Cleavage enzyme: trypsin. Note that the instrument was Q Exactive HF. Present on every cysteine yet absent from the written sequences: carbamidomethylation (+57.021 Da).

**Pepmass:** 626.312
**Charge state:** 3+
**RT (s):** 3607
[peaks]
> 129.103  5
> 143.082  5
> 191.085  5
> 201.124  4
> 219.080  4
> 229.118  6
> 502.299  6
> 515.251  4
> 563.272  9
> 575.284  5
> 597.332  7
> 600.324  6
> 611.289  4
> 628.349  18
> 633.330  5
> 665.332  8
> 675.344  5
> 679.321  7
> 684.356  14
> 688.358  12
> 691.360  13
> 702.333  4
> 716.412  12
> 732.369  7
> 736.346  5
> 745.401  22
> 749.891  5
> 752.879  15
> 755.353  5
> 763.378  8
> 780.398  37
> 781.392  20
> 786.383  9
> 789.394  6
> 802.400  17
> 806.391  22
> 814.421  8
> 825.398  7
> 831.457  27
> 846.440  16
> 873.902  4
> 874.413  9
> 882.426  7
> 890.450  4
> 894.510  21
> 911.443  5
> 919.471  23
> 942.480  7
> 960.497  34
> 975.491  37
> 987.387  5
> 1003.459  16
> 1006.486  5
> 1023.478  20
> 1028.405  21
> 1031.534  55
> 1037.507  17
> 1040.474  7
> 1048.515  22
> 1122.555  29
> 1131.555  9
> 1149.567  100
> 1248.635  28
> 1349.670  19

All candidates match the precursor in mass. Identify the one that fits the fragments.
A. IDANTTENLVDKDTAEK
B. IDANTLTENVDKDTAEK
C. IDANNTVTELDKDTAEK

C
Totals of matched b and y ions: 8 for A, 8 for B and 14 for C.

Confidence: confident
What each peak is:
| m/z | ion |
|---|---|
| 129.10 | y1-H2O |
| 201.12 | a2 |
| 229.12 | b2 |
| 563.27 | y5 |
| 575.28 | y10(2+) |
| 611.29 | b6-H2O |
| 675.34 | y12(2+) |
| 691.36 | y6 |
| 732.37 | y13(2+) |
| 789.39 | y14(2+) |
| 806.39 | y7 |
| 873.90 | y16-NH3(2+) |
| 882.43 | y16(2+) |
| 919.47 | y8 |
| 1048.52 | y9 |
| 1131.56 | y10-H2O |
| 1149.57 | y10 |
| 1248.64 | y11 |
| 1349.67 | y12 |